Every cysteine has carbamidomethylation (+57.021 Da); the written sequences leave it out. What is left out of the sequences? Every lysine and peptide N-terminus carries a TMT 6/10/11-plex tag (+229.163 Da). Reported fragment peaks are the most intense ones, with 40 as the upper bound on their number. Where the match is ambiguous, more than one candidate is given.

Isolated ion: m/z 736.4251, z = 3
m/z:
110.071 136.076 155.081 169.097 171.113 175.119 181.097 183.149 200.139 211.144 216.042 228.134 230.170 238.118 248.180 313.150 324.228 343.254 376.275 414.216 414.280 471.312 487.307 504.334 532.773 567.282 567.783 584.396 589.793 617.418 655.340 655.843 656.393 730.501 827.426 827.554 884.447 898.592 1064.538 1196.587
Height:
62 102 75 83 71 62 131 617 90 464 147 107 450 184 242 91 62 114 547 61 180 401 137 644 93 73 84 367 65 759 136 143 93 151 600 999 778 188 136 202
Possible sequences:
1. LQLY[+79.9663]GPTNIAPIIQK: very strong, 99%
Chemical formula: C94[13C]8H170N21[15N]2O28P
Calculated monoisotopic mass: 2206.2532 Da
Precursor mass error: +0.1 ppm
Share of listed intensity explained: 85%
Cleavages seen: 12 of 14
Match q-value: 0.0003
From protein: Copine-4 (CPNE4, Q96A23)
Position in protein: 405-419
Species: Homo sapiens
Neutral mass: 2206.253 Da
Ion assignments:
y1 376.275
y2 504.334
y3 617.418
y4 730.501
y5 827.554
y5++ 414.280
y6 898.592
b1 343.254
b2 471.312
b3 584.396
b4 827.426
b5 884.447
b8 1196.587
y2-NH3 487.307
b7-H2O 1064.538
int. GP 155.081
int. AP 169.097
int. PI-CO 183.149
int. NI-CO 200.139
int. PI 211.144
int. NI 228.134
int. PTN 313.150
int. PII 324.228
Y immonium 136.076
Y(ph) immonium 216.042
intact tag 230.170

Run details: organism=Homo sapiens. The sample: strain: patient-derived xenograft line GBM84; material: glioblastoma xenograft tumour tissue; health: glioblastoma; method: TMT6plex labelling. Protein digestion was performed with trypsin. Precursors were fragmented using HCD.